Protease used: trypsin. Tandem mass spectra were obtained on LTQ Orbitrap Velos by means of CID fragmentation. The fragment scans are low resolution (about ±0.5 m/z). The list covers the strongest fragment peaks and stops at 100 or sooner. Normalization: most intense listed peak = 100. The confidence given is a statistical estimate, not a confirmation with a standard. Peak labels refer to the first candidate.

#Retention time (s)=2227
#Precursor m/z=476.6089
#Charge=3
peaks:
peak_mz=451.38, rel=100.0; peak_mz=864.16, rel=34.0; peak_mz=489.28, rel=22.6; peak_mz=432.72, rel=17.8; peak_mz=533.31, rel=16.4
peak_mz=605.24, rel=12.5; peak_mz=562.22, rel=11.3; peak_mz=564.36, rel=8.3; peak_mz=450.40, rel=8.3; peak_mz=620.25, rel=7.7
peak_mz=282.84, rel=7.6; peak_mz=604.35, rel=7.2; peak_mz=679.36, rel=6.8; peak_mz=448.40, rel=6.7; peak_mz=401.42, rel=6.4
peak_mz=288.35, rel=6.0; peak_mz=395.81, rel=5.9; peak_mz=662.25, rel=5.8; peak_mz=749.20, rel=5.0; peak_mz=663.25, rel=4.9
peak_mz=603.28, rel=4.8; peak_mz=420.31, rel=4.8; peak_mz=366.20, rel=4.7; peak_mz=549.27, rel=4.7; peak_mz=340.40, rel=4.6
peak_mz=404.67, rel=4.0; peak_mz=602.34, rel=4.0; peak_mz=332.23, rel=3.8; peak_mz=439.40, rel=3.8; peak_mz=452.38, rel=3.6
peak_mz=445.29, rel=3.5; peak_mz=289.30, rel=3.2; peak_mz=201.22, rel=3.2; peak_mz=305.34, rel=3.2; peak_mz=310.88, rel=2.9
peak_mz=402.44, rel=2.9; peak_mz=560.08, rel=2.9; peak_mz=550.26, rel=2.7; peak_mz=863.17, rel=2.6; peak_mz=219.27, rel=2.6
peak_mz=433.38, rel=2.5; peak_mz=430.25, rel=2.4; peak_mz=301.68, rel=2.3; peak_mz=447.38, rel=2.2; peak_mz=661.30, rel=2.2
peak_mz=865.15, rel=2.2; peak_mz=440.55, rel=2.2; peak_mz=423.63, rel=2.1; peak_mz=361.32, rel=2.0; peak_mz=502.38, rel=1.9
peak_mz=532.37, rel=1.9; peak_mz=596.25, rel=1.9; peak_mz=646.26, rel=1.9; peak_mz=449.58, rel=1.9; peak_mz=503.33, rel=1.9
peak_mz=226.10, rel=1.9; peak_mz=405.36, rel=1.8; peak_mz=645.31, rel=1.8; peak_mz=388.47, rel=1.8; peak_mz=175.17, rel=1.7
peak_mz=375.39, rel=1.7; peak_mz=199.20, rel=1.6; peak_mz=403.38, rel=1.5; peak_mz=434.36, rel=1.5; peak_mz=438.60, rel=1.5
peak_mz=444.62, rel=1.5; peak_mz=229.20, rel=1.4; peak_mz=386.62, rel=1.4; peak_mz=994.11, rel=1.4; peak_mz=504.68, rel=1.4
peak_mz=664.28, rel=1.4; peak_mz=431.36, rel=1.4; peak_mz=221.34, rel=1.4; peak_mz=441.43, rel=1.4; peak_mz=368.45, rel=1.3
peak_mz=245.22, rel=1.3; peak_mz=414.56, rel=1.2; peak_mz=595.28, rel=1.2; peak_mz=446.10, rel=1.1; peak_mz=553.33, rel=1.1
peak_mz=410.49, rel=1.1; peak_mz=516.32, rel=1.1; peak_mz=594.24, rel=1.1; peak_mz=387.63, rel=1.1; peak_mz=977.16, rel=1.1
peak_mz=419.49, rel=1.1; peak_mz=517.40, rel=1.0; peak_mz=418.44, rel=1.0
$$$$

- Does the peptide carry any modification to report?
  Yes, namely an iTRAQ 8-plex tag on the N-terminus and an iTRAQ 8-plex tag on K7.

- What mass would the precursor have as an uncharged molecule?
  Mass (neutral) 1426.805 Da, computed as (m/z − 1.00728) × 3.

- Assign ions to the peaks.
  404.67 (y4++), 420.31 (b1), 432.72 (b5++), 448.40 (y5++), 451.38 (y1), 452.38 (y1 13C), 489.28 (b6++), 533.31 (b2), 564.36 (y2), 602.34 (b3-H2O), 620.25 (b3), 679.36 (y3), 749.20 (b4), 864.16 (b5), 865.15 (b5 13C)

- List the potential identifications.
  (itraq8)-DISEDIK(itraq8) - fairly high; or (itraq8)-DISEDLK(itraq8) - very low
The sequence fits with Ile and with Leu.

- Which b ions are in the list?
  b1, b2, b3, b4, b5 and b6.

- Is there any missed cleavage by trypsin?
  No site was missed.